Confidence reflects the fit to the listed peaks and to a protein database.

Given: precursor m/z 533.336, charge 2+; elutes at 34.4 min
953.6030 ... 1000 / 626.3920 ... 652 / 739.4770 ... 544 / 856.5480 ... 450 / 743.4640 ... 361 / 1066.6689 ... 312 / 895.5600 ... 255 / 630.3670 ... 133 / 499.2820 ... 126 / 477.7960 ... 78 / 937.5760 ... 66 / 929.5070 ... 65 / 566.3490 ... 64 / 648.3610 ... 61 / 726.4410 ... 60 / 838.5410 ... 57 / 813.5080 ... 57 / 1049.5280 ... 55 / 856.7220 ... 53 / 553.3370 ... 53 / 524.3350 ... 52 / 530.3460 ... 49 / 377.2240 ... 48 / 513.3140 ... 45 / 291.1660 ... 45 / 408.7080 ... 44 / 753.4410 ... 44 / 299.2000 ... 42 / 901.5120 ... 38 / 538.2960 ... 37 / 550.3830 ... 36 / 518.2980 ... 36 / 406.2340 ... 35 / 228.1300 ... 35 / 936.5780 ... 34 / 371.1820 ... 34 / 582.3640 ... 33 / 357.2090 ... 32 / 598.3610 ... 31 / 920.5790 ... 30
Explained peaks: [(626.3920, "y5"), (739.4770, "y6"), (838.5410, "y7"), (895.5600, "y8"), (228.1300, "b3"), (524.3350, "prec-H2O^2")]
Candidate sequences: {"GLGVIPLQLR": "90%"}
Modified residues: none
Elemental formula: C49H88N14O12
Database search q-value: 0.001
Source protein: Imidazole glycerol phosphate synthase hisHF (PDIGIT_LOCUS7626, A0A9W4XN40)
Protein positions: 138-147
Precursor neutral mass: 1064.657 Da

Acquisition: Sample source (organism): Periconia digitata. Conditions of this sample: strain: Y3 (CNCM I-4278); material: mycelium. Proteins were cut into peptides with trypsin. The peptides were measured on timsTOF Pro.